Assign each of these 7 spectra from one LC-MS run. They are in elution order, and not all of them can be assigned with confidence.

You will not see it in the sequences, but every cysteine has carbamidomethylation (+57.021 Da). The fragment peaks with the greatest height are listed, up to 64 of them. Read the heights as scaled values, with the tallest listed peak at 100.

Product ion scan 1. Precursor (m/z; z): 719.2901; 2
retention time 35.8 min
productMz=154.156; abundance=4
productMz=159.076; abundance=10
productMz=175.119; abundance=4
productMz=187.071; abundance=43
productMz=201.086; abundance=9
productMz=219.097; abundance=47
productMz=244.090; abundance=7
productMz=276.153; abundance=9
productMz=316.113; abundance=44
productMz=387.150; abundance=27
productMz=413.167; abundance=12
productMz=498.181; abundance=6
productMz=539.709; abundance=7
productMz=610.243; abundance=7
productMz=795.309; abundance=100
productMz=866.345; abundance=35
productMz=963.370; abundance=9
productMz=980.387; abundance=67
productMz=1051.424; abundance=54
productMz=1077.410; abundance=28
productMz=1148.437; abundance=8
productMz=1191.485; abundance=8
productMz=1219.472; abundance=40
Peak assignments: y8 (795.31), y10 (980.39), y11 (1051.42), y2 (219.10), b3 (316.11), b2 (187.07), b13 (1219.47), y9 (866.35), b11 (1077.41), b4 (387.15), a2 (159.08), y2-H2O (201.09), y10-NH3 (963.37), b12 (1148.44), a13 (1191.49), y5 (498.18)
Candidates, best first:
  ADEAANAPAEDAAAE + a sodium ion in place of a proton (+21.982 Da) (site open) | 90%
Observed mass: 1436.566 Da

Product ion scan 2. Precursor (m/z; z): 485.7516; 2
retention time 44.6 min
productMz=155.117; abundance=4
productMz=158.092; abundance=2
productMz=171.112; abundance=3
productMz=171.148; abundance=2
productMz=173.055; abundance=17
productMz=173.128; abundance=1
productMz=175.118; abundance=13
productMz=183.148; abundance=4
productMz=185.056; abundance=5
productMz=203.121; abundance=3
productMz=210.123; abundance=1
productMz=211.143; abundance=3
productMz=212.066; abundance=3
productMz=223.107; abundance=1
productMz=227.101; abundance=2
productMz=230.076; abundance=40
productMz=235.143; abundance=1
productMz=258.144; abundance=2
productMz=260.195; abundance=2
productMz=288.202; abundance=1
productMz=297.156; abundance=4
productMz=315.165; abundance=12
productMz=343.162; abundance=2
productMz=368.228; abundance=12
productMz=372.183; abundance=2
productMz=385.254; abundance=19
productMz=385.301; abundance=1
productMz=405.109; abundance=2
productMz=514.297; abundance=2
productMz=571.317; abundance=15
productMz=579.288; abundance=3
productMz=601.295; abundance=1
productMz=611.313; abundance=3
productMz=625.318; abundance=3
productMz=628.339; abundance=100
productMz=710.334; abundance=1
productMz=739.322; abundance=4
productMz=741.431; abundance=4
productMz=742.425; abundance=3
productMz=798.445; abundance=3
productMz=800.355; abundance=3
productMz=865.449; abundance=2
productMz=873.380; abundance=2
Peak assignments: y6 (628.34), b3 (230.08), y3 (385.25), b2 (173.06), y5 (571.32), y3-NH3 (368.23), a4 (315.17), y8 (798.45), b3-H2O (212.07), internal GI (171.11), y6-NH3 (611.31), y4 (514.30), internal EP (227.10), b4 (343.16), y2 (288.20)
Candidates, best first:
  DGGIGGEPVR[+14.0157] | 60%
Observed mass: 969.489 Da

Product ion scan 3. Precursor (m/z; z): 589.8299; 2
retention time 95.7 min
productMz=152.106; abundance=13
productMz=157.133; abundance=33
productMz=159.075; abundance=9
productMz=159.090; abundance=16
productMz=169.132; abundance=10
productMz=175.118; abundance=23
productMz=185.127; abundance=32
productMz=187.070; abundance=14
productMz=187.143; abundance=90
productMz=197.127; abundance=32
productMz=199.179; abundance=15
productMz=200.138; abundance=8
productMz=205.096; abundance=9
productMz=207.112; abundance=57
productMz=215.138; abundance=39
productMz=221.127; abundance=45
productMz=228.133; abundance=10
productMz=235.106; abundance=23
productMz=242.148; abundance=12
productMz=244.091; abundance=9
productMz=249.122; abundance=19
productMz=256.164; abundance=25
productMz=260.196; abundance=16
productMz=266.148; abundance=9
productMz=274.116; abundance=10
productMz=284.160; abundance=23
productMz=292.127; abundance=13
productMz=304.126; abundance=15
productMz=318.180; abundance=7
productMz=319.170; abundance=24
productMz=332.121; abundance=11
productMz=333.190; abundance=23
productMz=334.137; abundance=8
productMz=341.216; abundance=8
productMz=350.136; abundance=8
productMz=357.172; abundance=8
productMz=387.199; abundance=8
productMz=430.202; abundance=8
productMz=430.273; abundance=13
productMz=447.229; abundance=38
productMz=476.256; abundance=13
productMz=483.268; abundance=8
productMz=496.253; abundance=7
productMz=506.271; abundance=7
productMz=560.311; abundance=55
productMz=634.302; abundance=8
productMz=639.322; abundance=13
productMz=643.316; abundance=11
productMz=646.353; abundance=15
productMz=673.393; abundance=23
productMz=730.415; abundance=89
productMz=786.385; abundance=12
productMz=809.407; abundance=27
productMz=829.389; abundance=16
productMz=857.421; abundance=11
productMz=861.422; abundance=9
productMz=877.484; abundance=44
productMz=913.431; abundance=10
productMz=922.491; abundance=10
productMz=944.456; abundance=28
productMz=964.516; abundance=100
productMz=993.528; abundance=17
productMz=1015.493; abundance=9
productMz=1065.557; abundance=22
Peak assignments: a2 (157.13), b2 (185.13), y7 (809.41), b3 (256.16), y1 (175.12), y9 (993.53), y6 (646.35), y4 (430.27), y8 (922.49)
Candidates, best first:
  AIALYTDLAAR with an M+1 precursor | 80%
Observed mass: 1177.645 Da (M+1 peak)

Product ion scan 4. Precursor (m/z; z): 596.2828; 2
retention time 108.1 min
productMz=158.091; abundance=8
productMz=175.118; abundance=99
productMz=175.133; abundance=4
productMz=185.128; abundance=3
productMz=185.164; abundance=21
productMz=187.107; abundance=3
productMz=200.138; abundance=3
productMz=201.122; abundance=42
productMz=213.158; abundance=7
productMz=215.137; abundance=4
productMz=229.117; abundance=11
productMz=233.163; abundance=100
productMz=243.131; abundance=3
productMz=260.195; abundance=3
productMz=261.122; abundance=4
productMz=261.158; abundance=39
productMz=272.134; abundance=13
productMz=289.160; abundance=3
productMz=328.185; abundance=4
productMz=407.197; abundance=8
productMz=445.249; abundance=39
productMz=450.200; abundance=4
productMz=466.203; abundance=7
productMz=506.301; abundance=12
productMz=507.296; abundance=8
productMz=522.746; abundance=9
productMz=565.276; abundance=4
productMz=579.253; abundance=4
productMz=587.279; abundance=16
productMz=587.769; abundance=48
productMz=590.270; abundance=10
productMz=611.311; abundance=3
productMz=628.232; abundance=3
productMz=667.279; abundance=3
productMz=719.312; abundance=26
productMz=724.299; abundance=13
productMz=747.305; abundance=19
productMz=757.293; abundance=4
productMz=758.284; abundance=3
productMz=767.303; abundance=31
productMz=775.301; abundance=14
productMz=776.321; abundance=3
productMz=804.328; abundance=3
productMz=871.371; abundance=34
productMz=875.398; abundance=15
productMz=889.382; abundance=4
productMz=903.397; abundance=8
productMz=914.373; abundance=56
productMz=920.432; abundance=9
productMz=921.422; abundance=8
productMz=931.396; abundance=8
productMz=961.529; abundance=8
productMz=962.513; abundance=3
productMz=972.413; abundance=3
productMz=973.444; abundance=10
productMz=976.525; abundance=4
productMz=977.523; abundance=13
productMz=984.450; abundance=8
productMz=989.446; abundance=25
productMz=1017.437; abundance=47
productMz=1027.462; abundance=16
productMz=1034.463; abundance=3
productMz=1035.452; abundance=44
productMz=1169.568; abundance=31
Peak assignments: a2 (233.16), y1 (175.12), y8-NH3 (914.37), parent-NH3(2+) (587.77), b9 (1017.44), y4 (445.25), b2 (261.16), y7-NH3 (767.30), a6 (719.31), a9 (989.45), b6 (747.31), parent-H2O(2+) (587.28), y9-NH3 (1027.46), a8 (875.40), y2-NH3 (272.13), y9(2+) (522.75), y1-NH3 (158.09), b8 (903.40), y8 (931.40), y8(2+) (466.20), b7 (804.33), y2 (289.16)
Candidates, best first:
  FLFGMEGVNR and a sodium ion in place of a proton (+21.982 Da), position not fixed by the fragments | 90%
Observed mass: 1190.551 Da

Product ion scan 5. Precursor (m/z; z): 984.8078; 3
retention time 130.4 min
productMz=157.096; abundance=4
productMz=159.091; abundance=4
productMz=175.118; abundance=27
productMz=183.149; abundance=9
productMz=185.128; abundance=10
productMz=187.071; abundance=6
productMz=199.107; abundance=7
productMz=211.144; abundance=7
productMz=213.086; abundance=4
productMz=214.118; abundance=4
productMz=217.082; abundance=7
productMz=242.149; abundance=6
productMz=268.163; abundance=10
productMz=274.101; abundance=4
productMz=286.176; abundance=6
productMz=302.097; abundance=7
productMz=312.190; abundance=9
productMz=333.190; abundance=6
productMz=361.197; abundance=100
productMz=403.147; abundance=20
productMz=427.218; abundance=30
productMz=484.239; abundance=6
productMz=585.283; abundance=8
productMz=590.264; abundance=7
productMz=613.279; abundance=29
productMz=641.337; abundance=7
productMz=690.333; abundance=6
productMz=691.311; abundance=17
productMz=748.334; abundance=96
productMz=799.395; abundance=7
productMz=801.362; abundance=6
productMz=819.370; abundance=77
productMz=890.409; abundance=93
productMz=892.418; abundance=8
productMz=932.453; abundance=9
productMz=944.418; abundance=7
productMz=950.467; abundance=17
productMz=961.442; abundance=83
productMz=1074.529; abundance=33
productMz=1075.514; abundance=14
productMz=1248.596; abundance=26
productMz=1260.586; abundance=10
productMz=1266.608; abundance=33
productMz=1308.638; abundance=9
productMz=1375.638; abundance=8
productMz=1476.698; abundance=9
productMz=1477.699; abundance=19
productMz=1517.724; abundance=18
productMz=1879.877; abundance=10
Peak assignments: y2 (361.20), y6 (748.33), y8 (890.41), y9 (961.44), y7 (819.37), y10 (1074.53), internal PLTD (427.22), y1 (175.12), y5 (691.31), internal IA (185.13), internal PLT (312.19), internal PL-CO (183.15), y9-NH3 (944.42), internal PL (211.14), internal TD (217.08), y4 (590.26), internal Q[+0.9840]G (187.07), y7-H2O (801.36), b3 (214.12), b2 (157.10), W immonium (159.09)
Candidates, best first:
  GVGFGAGVYQ[+0.9840]GTGVPLTDAEIAAAGTNDWR with an M+1 precursor | 70%
  GVGFGAGVYQGTGVPLTDAEIAAAGTNDWR with an M+2 precursor | 20%
Observed mass: 2951.402 Da (M+1 peak)

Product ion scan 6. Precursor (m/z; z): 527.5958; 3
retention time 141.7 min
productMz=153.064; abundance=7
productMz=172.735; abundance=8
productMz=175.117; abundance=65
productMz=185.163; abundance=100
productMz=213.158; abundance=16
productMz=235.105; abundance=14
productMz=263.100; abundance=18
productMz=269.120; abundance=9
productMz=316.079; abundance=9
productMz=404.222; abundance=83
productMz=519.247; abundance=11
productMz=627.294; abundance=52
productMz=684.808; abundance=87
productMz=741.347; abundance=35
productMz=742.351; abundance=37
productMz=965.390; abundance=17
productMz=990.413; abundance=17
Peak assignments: a2 (185.16), y11(2+) (684.81), y3 (404.22), y1 (175.12), y10(2+) (627.29), y12(2+) (741.35), internal DF (263.10), y8-NH3 (990.41), b2 (213.16), internal DF-CO (235.11)
Candidates, best first:
  VLDFVFFATDTQR, carrying a sodium ion in place of a proton (+21.982 Da) at an undetermined site | 40%
Observed mass: 1579.766 Da

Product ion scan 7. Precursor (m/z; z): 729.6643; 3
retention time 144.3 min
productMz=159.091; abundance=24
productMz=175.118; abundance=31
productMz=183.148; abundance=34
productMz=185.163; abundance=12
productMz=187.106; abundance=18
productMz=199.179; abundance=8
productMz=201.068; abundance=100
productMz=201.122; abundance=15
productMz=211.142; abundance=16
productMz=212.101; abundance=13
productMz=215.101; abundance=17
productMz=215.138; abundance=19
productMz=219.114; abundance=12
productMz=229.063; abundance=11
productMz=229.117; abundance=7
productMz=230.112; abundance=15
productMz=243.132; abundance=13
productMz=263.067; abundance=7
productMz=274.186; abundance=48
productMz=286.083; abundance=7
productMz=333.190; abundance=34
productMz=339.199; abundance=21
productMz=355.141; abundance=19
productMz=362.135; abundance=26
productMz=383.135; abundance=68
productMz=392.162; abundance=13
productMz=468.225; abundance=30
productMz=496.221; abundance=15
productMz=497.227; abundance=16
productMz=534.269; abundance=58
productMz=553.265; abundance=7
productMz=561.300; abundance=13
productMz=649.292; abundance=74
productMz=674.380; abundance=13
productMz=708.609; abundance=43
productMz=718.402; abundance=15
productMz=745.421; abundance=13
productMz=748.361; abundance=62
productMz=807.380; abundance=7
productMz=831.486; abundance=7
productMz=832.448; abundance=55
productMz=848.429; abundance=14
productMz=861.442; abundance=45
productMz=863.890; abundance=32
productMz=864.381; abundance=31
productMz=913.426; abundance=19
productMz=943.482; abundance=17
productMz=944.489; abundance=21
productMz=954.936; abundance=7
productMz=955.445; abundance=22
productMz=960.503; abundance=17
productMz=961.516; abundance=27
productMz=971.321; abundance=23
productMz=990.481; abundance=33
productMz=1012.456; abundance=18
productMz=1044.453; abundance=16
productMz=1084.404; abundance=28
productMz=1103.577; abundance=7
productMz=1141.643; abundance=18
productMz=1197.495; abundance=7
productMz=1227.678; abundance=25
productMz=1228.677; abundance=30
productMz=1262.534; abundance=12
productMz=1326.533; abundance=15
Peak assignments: y5 (649.29), y6 (748.36), y4 (534.27), y2 (274.19), y7 (861.44), y8 (990.48), y14(2+) (863.89), y1 (175.12), b9 (1084.40), b3 (362.14), b8 (971.32), y15(2+) (913.43), a2 (187.11), y17-CH4SO(2+) (1012.46), b2 (215.10), y17(2+) (1044.45), b11 (1326.53), b11-CH4SO (1262.53), y9 (1103.58), b10 (1197.50)
Candidates, best first:
  VDM[+15.9949]VDDEELLELVDMEVR plus a sodium ion in place of a proton (+21.982 Da), site not determined | 90%
Observed mass: 2185.971 Da

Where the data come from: Peptides were produced with trypsin as the protease. Spectrometer: Q Exactive.